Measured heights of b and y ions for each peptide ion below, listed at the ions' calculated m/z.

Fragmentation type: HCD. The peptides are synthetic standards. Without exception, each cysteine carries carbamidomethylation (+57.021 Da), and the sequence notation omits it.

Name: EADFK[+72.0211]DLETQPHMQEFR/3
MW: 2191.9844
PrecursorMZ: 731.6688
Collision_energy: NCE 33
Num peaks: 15
175.119 85 y1
201.087 16 b2
316.114 15 b3
322.187 20 y2
424.198 12 y6 2+
472.724 27 y7 2+
579.289 14 y4
708.340 11 y11 2+
710.329 28 y5
765.854 20 y12 2+
847.388 24 y6
865.912 18 y13 2+
944.441 100 y7
1173.547 33 y9
1302.590 17 y10

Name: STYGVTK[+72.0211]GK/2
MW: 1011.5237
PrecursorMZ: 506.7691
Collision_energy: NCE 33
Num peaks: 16
147.113 4 y1
189.087 23 b2
204.134 13 y2
302.687 1 y5 2+
352.150 1 b3
404.250 24 y3
405.206 1 b7 2+
409.172 5 b4
412.729 7 y7 2+
463.253 1 y8 2+
505.298 54 y4
508.240 1 b5
604.366 22 y5
661.388 100 y6
824.451 62 y7
925.499 1 y8

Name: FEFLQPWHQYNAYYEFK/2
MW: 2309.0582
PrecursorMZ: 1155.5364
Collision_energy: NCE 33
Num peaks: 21
147.113 16 y1
277.118 100 b2
294.181 32 y2
423.224 8 y3
424.187 52 b3
537.271 6 b4
549.251 12 y8 2+
586.287 13 y4
665.329 3 b5
681.809 5 y10 2+
749.350 7 y5
820.388 6 y6
823.375 6 y12 2+
934.430 7 y7
1085.520 5 b8
1097.494 8 y8
1213.579 3 b9
1225.552 8 y9
1362.611 9 y10
1561.722 4 b12
1645.743 17 y12

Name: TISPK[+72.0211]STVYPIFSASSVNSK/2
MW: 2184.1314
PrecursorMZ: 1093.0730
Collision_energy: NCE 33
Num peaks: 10
147.113 38 y1
215.139 43 b2
348.188 21 y3
534.288 19 y5
621.320 15 y6
779.389 21 y8
926.458 32 y9
1136.595 100 y11
1299.658 57 y12
1586.806 24 y15

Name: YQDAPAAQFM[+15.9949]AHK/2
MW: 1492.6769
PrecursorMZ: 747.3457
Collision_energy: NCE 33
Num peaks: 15
147.113 48 y1
284.172 8 y2
292.129 48 b2
407.156 100 b3
460.226 17 y8 2+
478.193 10 b4
502.244 10 y4
508.753 21 y9 2+
649.313 13 y5
777.371 14 y6
848.408 16 y7
919.445 24 y8
1016.498 82 y9
1087.535 17 y10
1202.562 24 y11

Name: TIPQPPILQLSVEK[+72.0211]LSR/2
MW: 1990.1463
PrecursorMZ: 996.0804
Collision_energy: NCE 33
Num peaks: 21
175.119 6 y1
215.139 3 b2
262.151 1 y2
375.235 1 y3
440.250 1 b4
566.322 2 y9 2+
575.351 2 y4
704.394 3 y5
727.932 3 y12 2+
776.459 100 y13 2+
803.462 1 y6
889.015 1 y15 2+
890.494 7 y7
1003.578 5 y8
1131.637 9 y9
1244.721 8 y10
1357.805 2 y11
1454.858 8 y12
1551.911 31 y13
1679.969 1 y14
1777.022 2 y15